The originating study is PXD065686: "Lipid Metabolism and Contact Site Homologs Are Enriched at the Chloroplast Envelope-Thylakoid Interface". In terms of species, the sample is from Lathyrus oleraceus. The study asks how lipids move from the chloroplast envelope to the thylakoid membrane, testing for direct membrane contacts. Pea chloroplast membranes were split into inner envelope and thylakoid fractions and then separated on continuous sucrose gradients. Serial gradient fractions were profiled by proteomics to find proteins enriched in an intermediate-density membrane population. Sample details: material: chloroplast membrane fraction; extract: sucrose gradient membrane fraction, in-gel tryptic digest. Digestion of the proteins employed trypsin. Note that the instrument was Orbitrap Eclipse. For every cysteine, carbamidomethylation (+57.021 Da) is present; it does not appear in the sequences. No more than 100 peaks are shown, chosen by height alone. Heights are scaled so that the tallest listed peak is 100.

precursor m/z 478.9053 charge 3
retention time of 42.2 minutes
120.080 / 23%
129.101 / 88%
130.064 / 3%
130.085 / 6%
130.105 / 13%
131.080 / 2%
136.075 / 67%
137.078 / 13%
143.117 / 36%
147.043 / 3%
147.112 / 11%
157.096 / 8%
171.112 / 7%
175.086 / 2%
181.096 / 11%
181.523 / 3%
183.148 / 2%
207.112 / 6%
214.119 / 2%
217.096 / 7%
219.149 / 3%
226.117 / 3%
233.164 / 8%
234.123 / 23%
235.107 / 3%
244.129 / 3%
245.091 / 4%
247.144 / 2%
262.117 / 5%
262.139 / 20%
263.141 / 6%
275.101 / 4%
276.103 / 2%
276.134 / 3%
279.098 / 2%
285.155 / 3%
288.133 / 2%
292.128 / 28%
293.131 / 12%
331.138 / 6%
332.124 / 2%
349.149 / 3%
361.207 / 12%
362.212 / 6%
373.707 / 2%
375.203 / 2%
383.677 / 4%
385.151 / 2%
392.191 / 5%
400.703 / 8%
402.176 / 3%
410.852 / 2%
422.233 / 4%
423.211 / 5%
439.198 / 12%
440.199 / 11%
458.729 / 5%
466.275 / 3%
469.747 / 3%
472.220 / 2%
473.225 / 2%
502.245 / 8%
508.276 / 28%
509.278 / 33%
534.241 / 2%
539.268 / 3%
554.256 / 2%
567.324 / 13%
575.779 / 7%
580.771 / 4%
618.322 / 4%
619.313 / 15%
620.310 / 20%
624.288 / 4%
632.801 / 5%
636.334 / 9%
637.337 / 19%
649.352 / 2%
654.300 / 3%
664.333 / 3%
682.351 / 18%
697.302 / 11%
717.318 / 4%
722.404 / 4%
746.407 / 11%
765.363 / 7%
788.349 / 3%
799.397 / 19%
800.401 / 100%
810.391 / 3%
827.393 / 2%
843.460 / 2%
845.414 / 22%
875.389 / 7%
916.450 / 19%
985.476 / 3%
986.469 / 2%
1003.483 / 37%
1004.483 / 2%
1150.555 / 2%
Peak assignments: 120.080 [Imm-F] | 129.101 [y1-18] | 130.085 [y1-17] | 130.105 [y1-18 isotope] | 136.075 [Imm-Y] | 137.078 [Imm-Y isotope] | 143.117 [a2] | 147.112 [y1] | 171.112 [b2] | 285.155 [b3] | 331.138 [int. NFS-18] | 349.149 [int. NFS] | 423.211 [y6^2+] | 458.729 [y7^2+] | 466.275 [y3] | 473.225 [precursor-17^3+] | 502.245 [y8^2+] | 567.324 [y4] | 575.779 [y9^2+] | 624.288 [y10-17^2+] | 632.801 [y10^2+] | 682.351 [y5] | 845.414 [y6] | 916.450 [y7] | 985.476 [y8-18] | 1003.483 [y8] | 1004.483 [y8 isotope] | 1150.555 [y9]
Candidate: AVNFSAYDTYRK
Match probability: 99%
Also possible: none close
Mods: none | Calculated mass: 1433.6939 Da | Intensity explained: 42% | Bond coverage: 9 of 11 | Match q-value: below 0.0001 | Organism: Pisum sativum | Precursor neutral mass: 1433.694 Da
Probably co-isolated: GVYQFVDK/2 at m/z 478.25, with 157.096 [b2] | 262.139 [y2] | 361.207 [y3] | 508.276 [y4] | 636.334 [y5] | 799.397 [y6]